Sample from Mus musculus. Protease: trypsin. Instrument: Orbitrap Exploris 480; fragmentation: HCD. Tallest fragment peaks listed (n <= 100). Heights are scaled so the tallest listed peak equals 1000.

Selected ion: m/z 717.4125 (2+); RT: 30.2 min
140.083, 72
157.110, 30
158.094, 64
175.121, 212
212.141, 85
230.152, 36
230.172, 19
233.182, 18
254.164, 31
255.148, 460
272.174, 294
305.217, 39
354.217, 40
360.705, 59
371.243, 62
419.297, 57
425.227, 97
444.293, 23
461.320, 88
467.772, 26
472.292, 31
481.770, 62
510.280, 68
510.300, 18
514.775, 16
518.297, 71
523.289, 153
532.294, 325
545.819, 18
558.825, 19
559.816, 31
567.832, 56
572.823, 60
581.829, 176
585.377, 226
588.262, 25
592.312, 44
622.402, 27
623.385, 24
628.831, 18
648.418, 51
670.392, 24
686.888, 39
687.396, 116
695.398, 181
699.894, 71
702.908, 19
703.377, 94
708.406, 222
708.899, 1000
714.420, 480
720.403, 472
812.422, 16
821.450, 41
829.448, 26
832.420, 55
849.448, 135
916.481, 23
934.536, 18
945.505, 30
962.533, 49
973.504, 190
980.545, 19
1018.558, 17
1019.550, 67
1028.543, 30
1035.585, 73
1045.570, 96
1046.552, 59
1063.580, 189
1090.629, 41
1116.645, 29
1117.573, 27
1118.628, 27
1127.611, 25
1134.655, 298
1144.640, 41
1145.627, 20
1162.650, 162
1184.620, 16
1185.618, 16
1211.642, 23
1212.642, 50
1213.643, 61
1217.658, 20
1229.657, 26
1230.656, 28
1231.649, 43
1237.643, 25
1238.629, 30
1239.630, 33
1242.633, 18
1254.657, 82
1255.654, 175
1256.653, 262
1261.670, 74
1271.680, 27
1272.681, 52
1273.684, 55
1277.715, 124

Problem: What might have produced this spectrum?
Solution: [+304.2071]-RGSDELTVPR (confidence 99%)

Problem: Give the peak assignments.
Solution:
| m/z | ion |
|---|---|
| 157.110 | y1-H2O |
| 158.094 | y1-NH3 |
| 175.121 | y1 |
| 254.164 | y2-H2O |
| 255.148 | y2-NH3 |
| 272.174 | y2 |
| 305.217 | intact tag |
| 354.217 | y3-NH3 |
| 371.243 | y3 |
| 425.227 | b5++ |
| 461.320 | b1 |
| 472.292 | y4 |
| 481.770 | b6++ |
| 523.289 | b7-H2O++ |
| 532.294 | b7++ |
| 572.823 | b8-H2O++ |
| 581.829 | b8++ |
| 585.377 | y5 |
| 703.377 | b4-NH3 |
| 708.406 | prec-H2O++ |
| 708.899 | prec-NH3++ |
| 714.420 | y6 |
| 720.403 | b4 |
| 812.422 | y7-NH3 |
| 821.450 | a5 |
| 829.448 | y7 |
| 832.420 | b5-NH3 |
| 849.448 | b5 |
| 916.481 | y8 |
| 934.536 | a6 |
| 945.505 | b6-NH3 |
| 962.533 | b6 |
| 973.504 | y9 |
| 1035.585 | a7 |
| 1045.570 | b7-H2O |
| 1046.552 | b7-NH3 |
| 1063.580 | b7 |
| 1134.655 | a8 |
| 1144.640 | b8-H2O |
| 1145.627 | b8-NH3 |
| 1162.650 | b8 |

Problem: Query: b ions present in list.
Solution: b1, b4, b5, b6, b7 and b8.

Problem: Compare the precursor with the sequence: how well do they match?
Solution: m/z (calc) = 717.4052; error = +10.2 ppm.

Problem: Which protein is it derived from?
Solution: SRC kinase signaling inhibitor 1 (Srcin1, Q9QWI6), residues 1052 to 1061.

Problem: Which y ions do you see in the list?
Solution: y1, y2, y3, y4, y5, y6, y7, y8 and y9.